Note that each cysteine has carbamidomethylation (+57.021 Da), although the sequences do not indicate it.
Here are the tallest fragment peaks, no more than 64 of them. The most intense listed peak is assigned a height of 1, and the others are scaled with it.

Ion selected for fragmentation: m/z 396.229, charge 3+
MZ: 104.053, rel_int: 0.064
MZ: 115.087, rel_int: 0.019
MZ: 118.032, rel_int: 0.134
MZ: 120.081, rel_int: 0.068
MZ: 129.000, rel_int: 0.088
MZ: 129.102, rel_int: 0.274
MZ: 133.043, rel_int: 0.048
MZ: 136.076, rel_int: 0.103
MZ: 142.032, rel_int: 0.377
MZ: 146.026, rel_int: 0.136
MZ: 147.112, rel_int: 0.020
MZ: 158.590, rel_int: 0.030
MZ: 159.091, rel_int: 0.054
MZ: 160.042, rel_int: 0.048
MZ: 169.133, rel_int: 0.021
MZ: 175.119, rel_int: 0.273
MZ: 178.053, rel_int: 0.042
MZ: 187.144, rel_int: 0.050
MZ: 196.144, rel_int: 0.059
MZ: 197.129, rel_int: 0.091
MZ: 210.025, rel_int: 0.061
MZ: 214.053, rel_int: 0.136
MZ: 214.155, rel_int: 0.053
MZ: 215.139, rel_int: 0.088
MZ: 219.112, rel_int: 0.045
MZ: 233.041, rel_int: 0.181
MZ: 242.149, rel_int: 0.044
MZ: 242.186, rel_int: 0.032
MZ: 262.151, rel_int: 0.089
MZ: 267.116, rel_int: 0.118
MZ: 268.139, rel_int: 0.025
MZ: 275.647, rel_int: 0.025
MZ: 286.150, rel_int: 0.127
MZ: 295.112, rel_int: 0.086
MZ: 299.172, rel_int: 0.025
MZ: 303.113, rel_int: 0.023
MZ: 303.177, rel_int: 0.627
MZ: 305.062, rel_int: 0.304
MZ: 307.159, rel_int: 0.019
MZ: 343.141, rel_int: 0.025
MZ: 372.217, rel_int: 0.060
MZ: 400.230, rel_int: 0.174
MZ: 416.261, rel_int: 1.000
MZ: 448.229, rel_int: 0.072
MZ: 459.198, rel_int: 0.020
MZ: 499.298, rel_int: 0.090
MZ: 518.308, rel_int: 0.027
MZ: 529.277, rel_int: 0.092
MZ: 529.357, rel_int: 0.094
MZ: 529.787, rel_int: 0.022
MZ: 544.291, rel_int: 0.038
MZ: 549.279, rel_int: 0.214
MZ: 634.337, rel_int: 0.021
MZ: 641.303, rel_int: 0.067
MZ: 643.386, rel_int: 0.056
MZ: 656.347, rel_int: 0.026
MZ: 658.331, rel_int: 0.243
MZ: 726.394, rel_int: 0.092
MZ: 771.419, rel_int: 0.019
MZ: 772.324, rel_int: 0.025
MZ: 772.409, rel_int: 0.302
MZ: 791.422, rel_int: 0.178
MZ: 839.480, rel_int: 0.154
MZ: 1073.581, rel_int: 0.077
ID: LKAACNLLQR
Est. probability: 99%
Mods: only the fixed ones
Chemical formula: C50H91N17O14S
Calculated mass: 1185.6652 Da
Intensity explained: 36%
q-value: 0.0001
Protein match: ATP-dependent 6-phosphofructokinase, platelet type (PFKP, Q01813)
Protein positions: 108-117
Neutral mass: 1185.665 Da
Stretches of unproven order: A3-C5
Peaks accounted for: imm C(cam) = 133.043; y1 = 175.119; b2 = 242.186; y2-NH3 = 286.150; int(AAC) = 303.113; y2 = 303.177; y3 = 416.261; int(ACNL) = 459.198; b5 = 544.291; b6-NH3 = 641.303; y5 = 643.386; b6 = 658.331; b7 = 771.419; y9 = 1073.581

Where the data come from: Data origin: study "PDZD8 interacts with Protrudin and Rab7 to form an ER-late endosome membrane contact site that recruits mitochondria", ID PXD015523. The biological material was derived from Homo sapiens. Recorded for this sample: strain: HCT116; material: cells; treatment: DSP crosslinking; extract: immunoprecipitation, on-bead tryptic digest. Proteins were digested with trypsin. The measurements were made on Q Exactive Plus. The peak lists were processed by MaxQuant, which moves fragments of known charge to their 1+ m/z.